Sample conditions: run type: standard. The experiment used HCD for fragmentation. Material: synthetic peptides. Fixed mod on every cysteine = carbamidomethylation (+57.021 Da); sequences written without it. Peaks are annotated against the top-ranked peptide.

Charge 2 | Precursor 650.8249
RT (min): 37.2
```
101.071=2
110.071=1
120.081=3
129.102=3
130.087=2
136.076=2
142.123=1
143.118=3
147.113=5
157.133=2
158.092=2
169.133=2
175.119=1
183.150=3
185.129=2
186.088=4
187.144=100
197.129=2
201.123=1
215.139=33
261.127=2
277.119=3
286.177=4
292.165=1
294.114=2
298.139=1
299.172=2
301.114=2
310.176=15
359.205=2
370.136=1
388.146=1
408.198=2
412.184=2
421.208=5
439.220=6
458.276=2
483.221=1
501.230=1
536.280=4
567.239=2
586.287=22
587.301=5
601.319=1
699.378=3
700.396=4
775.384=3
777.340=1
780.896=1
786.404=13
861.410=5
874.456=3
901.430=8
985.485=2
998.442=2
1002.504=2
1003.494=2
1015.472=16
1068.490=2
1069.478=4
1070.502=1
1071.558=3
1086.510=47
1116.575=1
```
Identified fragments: 147.113 = y1 +K, 310.176 = y2 +Y, 439.220 = y3 +E, 586.287 = y4 +F, 699.378 = y5 +I, 786.404 = y6 +S, 901.430 = y7 +D, 1015.472 = y8 +N, 1086.510 = y9 +A, 215.139 = b2 +TL, 286.177 = b3 +A, 129.102 = y1-H2O, 130.087 = y1-NH3, 292.165 = y2-H2O, 421.208 = y3-H2O, 998.442 = y8-NH3, 1068.490 = y9-H2O, 1069.478 = y9-NH3, 197.129 = b2-H2O, 187.144 = a2, 157.133 = int(LA-CO), 158.092 = int(AN-CO), 185.129 = int(LA), 186.088 = int(AN), 201.123 = int(SI), 277.119 = int(FE), 299.172 = int(LAN), 301.114 = int(AND), 388.146 = int(ANDS), 120.081 = imm. F, 136.076 = imm. Y
Peptide call: TLANDSIFEYK - 99%
Monoisotopic mass: 1299.6347 Da | Precursor mass error: +0.4 ppm | Share of listed intensity explained: 82%